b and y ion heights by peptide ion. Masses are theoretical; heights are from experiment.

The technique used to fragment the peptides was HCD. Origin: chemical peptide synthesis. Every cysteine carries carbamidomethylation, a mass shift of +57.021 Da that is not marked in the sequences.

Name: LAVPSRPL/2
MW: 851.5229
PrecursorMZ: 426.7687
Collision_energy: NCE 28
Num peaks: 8
185.128 38 b2
284.197 4 b3
285.174 26 y5²⁺
334.708 4 y6²⁺
472.288 5 y4
569.341 100 y5
668.409 13 y6
739.446 7 y7

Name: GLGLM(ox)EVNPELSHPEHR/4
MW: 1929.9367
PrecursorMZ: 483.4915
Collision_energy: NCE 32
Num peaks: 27
171.113 27 b2
175.119 20 y1
228.134 8 b3
269.640 22 y4²⁺
312.178 25 y2
338.170 12 y5²⁺
341.218 3 b4
367.853 42 y9³⁺
381.686 6 y6²⁺
438.228 26 y7²⁺
441.220 6 y3
488.254 6 b5
502.749 19 y8²⁺
538.273 80 y4
551.275 100 y9²⁺
608.297 21 y10²⁺
617.296 11 b6
657.831 5 y11²⁺
675.332 17 y5
716.365 6 b7
722.352 4 y12²⁺
762.364 26 y6
795.870 3 y13²⁺
830.408 3 b8
875.448 20 y7
1004.491 6 y8
1101.544 6 y9

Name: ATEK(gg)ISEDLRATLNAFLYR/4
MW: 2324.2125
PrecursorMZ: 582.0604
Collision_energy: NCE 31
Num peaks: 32
173.092 9 b2
175.119 8 y1
226.137 5 y3²⁺
299.671 10 y4²⁺
302.135 1 b3
335.190 2 y5²⁺
338.182 42 y2
372.698 1 b6²⁺
392.211 2 y6²⁺
451.266 100 y3
477.248 1 b12³⁺
544.273 8 b4
576.636 3 b15³⁺
598.335 57 y4
612.846 1 y10²⁺
629.325 5 b10²⁺
657.357 13 b5
664.844 3 b11²⁺
669.372 35 y5
715.368 21 b12²⁺
718.383 6 y17³⁺
726.902 9 y12²⁺
744.389 3 b6
771.910 21 b13²⁺
783.415 10 y6
791.423 8 y13²⁺
828.931 29 b14²⁺
834.939 22 y14²⁺
864.450 26 b15²⁺
891.481 5 y15²⁺
937.984 2 b16²⁺
988.458 2 b8

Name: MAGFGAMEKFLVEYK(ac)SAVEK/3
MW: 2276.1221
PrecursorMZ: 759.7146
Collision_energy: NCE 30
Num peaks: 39
147.113 13 y1
203.085 80 b2
260.106 72 b3
276.155 24 y2
352.203 2 y6²⁺
375.224 18 y3
407.175 7 b4
433.735 14 y7²⁺
446.261 18 y4
462.209 2 b9²⁺
464.196 5 b5
498.256 2 y8²⁺
533.293 67 y5
535.233 9 b6
535.744 3 b10²⁺
547.790 5 y9²⁺
666.274 2 b7
703.398 46 y6
741.914 16 y12²⁺
795.316 5 b8
806.435 12 y13²⁺
866.462 62 y7
871.955 16 y14²⁺
907.474 19 y15²⁺
923.411 6 b9
935.985 82 y16²⁺
995.504 95 y8
1009.519 22 y17²⁺
1038.030 100 y18²⁺
1070.480 20 b10
1073.548 51 y19²⁺
1094.573 65 y9
1183.564 19 b11
1207.657 29 y10
1282.632 8 b12
1354.725 27 y11
1411.675 2 b13
1482.820 8 y12
1611.863 2 y13

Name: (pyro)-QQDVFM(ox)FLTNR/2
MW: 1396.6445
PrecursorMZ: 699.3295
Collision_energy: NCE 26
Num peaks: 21
175.119 7 y1
240.098 12 b2
289.162 20 y2
355.125 74 b3
390.210 63 y3
399.202 2 y6²⁺
454.193 55 b4
472.737 19 y7²⁺
503.294 38 y4
522.271 3 y8²⁺
579.784 2 y9²⁺
601.262 36 b5
650.362 57 y5
748.297 33 b6
797.397 50 y6
895.365 7 b7
944.466 100 y7
1008.450 1 b8
1043.534 4 y8
1109.497 1 b9
1158.561 4 y9

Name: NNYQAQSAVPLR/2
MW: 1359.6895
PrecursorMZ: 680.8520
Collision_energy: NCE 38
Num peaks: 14
175.119 41 y1
229.093 79 b2
288.203 3 y2
385.256 100 y3
392.156 37 b3
484.324 17 y4
520.215 2 b4
555.361 16 y5
591.252 2 b5
642.393 36 y6
770.452 30 y7
841.489 58 y8
969.548 33 y9
1132.611 17 y10

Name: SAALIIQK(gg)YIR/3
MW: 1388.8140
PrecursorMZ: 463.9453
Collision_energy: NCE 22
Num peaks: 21
159.076 38 b2
175.119 9 y1
230.114 16 b3
288.203 6 y2
343.198 10 b4
347.206 6 y4²⁺
411.235 8 y5²⁺
451.266 13 y3
456.282 9 b5
467.777 28 y6²⁺
524.319 37 y7²⁺
569.366 2 b6
580.861 29 y8²⁺
608.358 1 b10²⁺
616.380 100 y9²⁺
651.898 9 y10²⁺
693.404 15 y4
697.424 1 b7
821.463 23 y5
934.547 19 y6
1047.631 5 y7

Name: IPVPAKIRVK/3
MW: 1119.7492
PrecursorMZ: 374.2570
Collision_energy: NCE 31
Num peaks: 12
147.113 5 y1
211.144 2 b2
322.234 3 y5²⁺
357.753 3 y6²⁺
402.282 2 y3
406.279 100 y7²⁺
455.813 7 y8²⁺
504.340 6 y9²⁺
515.366 8 y4
643.461 9 y5
714.498 9 y6
811.551 39 y7